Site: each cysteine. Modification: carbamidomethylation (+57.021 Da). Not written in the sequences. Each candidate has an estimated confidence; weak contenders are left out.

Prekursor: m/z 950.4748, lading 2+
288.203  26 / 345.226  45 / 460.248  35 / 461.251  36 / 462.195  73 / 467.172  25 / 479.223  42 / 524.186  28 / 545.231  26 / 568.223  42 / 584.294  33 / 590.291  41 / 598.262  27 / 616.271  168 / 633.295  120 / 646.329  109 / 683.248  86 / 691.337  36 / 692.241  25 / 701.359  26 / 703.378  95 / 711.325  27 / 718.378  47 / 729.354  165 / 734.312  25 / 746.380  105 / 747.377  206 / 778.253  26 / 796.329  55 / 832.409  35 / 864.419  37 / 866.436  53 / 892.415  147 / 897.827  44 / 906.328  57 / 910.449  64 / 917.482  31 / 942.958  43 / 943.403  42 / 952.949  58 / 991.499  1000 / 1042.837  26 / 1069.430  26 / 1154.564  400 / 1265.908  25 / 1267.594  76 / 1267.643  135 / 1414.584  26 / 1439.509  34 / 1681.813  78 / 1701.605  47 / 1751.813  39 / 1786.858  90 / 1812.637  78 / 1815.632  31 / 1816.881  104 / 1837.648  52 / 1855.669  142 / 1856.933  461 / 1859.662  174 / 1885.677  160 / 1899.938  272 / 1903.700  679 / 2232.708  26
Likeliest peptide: AFQDK(carb)LYPFTWDAVR
Conf.: high, 90%
Elemental formula: C90H126N22O24
Precursor error: +1.8 ppm
Intensity explained: 47%
Backbone bonds with an ion: 9 of 14
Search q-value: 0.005
Taxon: Escherichia coli
Measured neutral mass: 1898.935 Da
Labelled peaks:
  345.226 y3
  460.248 y4
  646.329 y5
  747.377 y6
  991.499 y8
  1154.564 y9
  1267.643 y10
  1681.813 y13
  462.195 b4
  633.295 b5
  746.380 b6
  832.409 y13-H2O++
  616.271 b5-NH3
  729.354 b6-NH3
  892.415 b7-NH3
  1899.938 precursor

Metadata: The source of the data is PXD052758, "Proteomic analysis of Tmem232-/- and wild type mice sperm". In terms of species, the sample is from Mus musculus. The proteins had been digested by trypsin. Mass spectrometer used: timsTOF Pro. Where isotope peaks gave a fragment's charge, it was converted to its singly charged m/z.